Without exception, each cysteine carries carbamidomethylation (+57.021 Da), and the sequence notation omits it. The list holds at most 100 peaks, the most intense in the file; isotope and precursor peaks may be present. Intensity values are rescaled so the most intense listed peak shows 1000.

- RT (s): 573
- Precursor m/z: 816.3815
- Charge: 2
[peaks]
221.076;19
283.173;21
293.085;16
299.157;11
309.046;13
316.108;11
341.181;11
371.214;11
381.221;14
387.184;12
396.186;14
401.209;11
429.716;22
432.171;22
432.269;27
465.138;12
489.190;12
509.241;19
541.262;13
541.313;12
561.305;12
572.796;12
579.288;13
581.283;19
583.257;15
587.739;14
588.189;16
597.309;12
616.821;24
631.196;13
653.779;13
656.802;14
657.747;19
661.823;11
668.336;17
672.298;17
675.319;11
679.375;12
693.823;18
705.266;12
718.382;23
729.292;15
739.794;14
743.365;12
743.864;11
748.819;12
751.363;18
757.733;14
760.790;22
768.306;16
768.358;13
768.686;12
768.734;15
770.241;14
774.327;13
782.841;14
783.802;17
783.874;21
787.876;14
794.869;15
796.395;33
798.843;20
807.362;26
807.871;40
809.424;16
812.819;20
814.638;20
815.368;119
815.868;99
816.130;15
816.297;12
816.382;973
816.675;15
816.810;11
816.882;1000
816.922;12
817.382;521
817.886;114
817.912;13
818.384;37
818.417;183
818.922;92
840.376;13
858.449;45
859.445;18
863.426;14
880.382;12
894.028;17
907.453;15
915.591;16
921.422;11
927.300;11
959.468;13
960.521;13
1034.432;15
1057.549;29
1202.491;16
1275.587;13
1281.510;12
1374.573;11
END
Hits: {"SGQSEGVEAPEETRR": 0.90}
Modified residues: none
Molecular formula: C64H106N22O28
Species: Mus musculus
Precursor neutral mass: 1630.748 Da
Stretches of unproven order: S1-E5, G6-E8, A9-E11, T13-R15
Explained peaks: 429.716 y(7)^2+, 432.269 y(3), 489.190 b(5), 561.305 y(4), 774.327 b(8), 807.362 prec-H2O^2+, 807.871 prec-NH3^2+, 816.382 prec^2+, 816.882 prec^2+ isotope, 817.382 prec^2+ 2nd isotope, 817.886 prec^2+ 3rd isotope, 858.449 y(7), 859.445 y(7) isotope

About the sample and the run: Source organism: Mus musculus. The study asks how macrophage metabolism and proteome are reprogrammed in two mouse models of beta-globin disorders: Berkeley sickle cell mice (Berk-ss) and beta-thalassemia mice (Hbbth3/+). Both are compared with background C57BL6/J mice. Spleen macrophages, liver macrophages and peripheral blood mononuclear cells were profiled by metabolomics and proteomics. Experimental condition: material: spleen macrophages; health: beta-thalassemia; genotype: Hbbth3/+ (heterozygous beta1/beta2 globin deletion). The protease used was trypsin. Measured on timsTOF Pro 2.